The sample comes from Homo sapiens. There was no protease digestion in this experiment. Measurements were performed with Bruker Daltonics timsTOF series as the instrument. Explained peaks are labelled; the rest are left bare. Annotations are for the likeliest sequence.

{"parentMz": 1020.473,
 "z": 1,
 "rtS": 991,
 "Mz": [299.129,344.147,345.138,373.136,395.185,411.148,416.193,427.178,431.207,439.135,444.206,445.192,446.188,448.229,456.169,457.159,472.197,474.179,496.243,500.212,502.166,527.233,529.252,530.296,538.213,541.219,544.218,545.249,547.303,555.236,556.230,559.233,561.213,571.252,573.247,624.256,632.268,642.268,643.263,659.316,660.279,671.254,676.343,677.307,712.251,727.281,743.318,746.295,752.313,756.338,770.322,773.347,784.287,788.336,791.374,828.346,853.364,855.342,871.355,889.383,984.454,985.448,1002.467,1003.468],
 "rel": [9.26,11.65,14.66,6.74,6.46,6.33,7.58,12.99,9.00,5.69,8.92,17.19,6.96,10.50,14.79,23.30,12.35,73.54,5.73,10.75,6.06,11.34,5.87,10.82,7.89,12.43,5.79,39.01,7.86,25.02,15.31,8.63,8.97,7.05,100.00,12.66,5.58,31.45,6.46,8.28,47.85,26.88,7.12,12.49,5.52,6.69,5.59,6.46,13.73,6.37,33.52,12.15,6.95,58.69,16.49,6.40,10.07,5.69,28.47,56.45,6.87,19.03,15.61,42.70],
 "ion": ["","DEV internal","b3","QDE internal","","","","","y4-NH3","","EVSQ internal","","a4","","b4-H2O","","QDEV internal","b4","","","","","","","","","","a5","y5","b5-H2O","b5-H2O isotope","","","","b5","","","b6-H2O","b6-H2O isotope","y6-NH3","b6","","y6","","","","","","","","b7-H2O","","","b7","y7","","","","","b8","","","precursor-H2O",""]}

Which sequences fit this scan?
* TQDEVSQTL - 0.99

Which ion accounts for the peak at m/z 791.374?
It is y7 at m/z 791.374: the last 7 residues (DEVSQTL), charge 1+.

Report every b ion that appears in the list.
b3, b4, b5, b6, b7 and b8.

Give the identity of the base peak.
m/z 573.247 is assigned as b5, that is, the first 5 residues (TQDEV), charge 1+.

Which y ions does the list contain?
y5, y6 and y7.